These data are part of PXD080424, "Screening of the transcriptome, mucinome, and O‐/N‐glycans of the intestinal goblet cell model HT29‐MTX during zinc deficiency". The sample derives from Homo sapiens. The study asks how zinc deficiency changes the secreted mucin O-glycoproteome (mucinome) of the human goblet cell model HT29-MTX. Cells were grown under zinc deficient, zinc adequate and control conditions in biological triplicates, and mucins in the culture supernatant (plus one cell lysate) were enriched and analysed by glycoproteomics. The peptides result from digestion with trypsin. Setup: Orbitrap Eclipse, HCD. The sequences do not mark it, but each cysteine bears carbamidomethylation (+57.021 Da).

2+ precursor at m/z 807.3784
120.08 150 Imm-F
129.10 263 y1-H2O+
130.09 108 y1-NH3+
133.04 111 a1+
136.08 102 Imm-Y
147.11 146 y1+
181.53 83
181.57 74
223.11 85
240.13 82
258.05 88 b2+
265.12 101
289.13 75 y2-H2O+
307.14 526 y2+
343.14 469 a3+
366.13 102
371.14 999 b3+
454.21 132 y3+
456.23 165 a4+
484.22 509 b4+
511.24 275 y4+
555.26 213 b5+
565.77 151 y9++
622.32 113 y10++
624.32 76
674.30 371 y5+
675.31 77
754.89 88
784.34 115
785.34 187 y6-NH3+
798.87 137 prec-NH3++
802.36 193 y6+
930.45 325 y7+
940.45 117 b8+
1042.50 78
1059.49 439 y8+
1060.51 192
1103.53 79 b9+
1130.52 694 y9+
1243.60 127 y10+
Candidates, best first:
* CN(-17.03)LLAEKQYGFCK - leaning
Neutral mass: 1612.742 Da